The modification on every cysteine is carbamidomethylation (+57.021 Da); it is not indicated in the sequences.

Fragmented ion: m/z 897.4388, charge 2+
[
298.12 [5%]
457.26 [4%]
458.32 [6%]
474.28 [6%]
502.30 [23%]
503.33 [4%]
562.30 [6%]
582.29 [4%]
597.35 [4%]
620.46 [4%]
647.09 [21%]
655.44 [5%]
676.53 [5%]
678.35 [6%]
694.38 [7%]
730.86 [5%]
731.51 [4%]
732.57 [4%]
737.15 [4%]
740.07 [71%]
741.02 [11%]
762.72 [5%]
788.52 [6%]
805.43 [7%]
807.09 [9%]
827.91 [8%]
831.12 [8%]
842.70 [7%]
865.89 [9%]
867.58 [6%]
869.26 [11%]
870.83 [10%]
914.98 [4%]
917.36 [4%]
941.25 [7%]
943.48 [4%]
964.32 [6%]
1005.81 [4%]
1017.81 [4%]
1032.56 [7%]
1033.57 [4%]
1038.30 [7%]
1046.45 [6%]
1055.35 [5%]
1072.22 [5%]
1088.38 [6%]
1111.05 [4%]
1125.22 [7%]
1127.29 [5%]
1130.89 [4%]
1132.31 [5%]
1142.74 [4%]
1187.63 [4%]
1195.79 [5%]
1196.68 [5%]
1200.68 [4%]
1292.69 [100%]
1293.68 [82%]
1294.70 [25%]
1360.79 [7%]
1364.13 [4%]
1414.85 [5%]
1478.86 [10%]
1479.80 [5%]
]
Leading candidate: TTLWPYNLQDGAAESK
Posterior probability: 90%
Modified residues: none
Bond coverage: 6 of 15
Stretches of unproven order: T1-L3, P5-Y6, N7-L8, Q9-D10, G11-A12, A13-K16
Ion assignments:
562.30  y6
805.43  y8
1032.56  y10
1292.69  y12
647.09  y12^2+
1478.86  y13
740.07  y13^2+
502.30  b4
1360.79  b12
474.28  a4
503.33  b4 M+1
1033.57  y10 M+1
1293.68  y12 M+1
1479.80  y13 M+1

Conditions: The biological source of the sample is Arabidopsis thaliana. Digested with trypsin. Spectra from LTQ Orbitrap Velos. Fragment m/z values are accurate only to about 0.5.